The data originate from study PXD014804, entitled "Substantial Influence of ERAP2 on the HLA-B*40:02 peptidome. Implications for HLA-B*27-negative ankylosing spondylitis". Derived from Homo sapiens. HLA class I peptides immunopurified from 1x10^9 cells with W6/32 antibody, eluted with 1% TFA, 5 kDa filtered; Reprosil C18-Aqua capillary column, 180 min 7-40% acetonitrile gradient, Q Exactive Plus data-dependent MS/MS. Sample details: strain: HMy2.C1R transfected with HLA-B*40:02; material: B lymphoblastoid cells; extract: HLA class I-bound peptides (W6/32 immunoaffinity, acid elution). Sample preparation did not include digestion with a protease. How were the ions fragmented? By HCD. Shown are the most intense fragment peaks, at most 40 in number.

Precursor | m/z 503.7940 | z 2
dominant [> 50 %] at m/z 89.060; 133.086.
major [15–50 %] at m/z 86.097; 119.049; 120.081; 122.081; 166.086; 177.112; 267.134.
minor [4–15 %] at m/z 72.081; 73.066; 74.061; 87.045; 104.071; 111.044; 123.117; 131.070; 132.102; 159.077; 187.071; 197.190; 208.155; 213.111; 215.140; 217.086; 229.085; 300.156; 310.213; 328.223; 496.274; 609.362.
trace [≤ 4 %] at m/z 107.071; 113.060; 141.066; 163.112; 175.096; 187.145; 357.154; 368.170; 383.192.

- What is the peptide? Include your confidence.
  1) GELLTLITF, 95%

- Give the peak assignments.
  86.097 imm. L/I
166.086 y1
267.134 y2
120.081 imm. F
74.061 imm. T
300.156 b3
187.071 b2
159.077 a2
609.362 b6-H2O
328.223 internal LLT
310.213 internal LLT-H2O
496.274 b5-H2O

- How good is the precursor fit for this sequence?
  We calculate m/z 503.7946, so the error is -1.2 ppm.